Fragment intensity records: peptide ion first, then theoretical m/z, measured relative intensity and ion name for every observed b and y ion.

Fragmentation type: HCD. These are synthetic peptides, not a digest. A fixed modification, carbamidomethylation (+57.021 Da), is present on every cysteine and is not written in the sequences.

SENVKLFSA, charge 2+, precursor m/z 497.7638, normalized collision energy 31
177.087=93% = y2
217.082=100% = b2
324.155=10% = y3
331.125=42% = b3
430.193=22% = b4
558.288=8% = b5
565.334=66% = y5
664.403=24% = y6
671.372=32% = b6
778.446=50% = y7
818.441=20% = b7
905.473=7% = b8

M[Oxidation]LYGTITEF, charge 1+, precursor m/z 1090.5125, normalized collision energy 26
261.127=72% = b2
295.129=6% = y2
396.177=27% = y3
424.190=90% = b3
481.212=24% = b4
509.261=11% = y4
582.259=100% = b5
610.308=8% = y5
695.343=93% = b6
796.391=58% = b7
830.393=60% = y7
925.434=57% = b8
943.477=4% = y8

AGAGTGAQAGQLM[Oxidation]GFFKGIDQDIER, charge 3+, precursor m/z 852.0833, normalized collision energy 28
129.066=14% = b2
175.119=29% = y1
200.103=17% = b3
257.124=19% = b4
304.162=10% = y2
358.172=13% = b5
415.194=8% = b6
417.246=23% = y3
486.231=8% = b7
532.273=8% = y4
537.283=13% = y9^2
610.817=13% = y10^2
614.289=13% = b8
660.331=31% = y5
684.351=6% = y11^2
685.326=7% = b9
712.862=15% = y12^2
775.358=23% = y6
786.380=21% = y13^2
842.922=26% = y14^2
870.406=6% = b11
906.951=10% = y15^2
935.462=88% = y16^2
945.464=61% = y8
970.980=100% = y17^2
983.490=10% = b12
1035.010=51% = y18^2
1070.528=29% = y19^2
1073.559=19% = y9
1099.039=75% = y20^2
1149.563=20% = y21^2
1178.073=11% = y22^2
1220.627=13% = y10
1424.717=10% = y12

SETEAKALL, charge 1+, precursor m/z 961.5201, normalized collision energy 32
217.082=34% = b2
318.130=21% = b3
444.318=37% = y4
447.172=33% = b4
515.355=12% = y5
518.209=30% = b5
717.341=100% = b7
830.425=37% = b8

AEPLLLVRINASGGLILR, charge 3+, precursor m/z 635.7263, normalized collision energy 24
175.119=2% = y1
201.087=24% = b2
288.203=1% = y2
298.140=5% = b3
358.227=1% = y7^2
411.224=6% = b4
524.308=8% = b5
571.393=1% = y5
585.359=13% = y11^2
595.866=2% = b11^2
628.414=3% = y6
634.893=27% = y12^2
637.392=6% = b6
691.436=51% = y13^2
715.446=6% = y7
747.978=62% = y14^2
786.483=2% = y8
804.520=13% = y15^2
853.046=100% = y16^2
900.526=2% = y9

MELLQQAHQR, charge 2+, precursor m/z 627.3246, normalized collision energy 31
175.119=42% = y1
261.090=100% = b2
303.178=20% = y2
374.174=49% = b3
384.199=8% = y6^2
440.236=24% = y3
440.741=15% = y7^2
497.283=24% = y8^2
511.274=29% = y4
540.269=11% = b9^2
561.804=10% = y9^2
615.317=8% = b5
639.332=48% = y5
767.391=83% = y6
880.475=55% = y7
993.559=36% = y8

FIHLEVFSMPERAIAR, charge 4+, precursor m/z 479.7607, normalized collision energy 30
175.119=7% = y1
261.160=10% = b2
271.496=3% = y7^3
293.693=6% = y5^2
320.676=2% = b5^2
398.219=19% = b3
406.741=68% = y7^2
472.261=20% = y8^2
511.303=7% = b4
515.777=100% = y9^2
589.311=42% = y10^2
590.322=10% = y15^3
638.845=7% = y11^2
640.345=24% = b5
703.366=2% = y12^2
739.414=16% = b6
759.909=3% = y13^2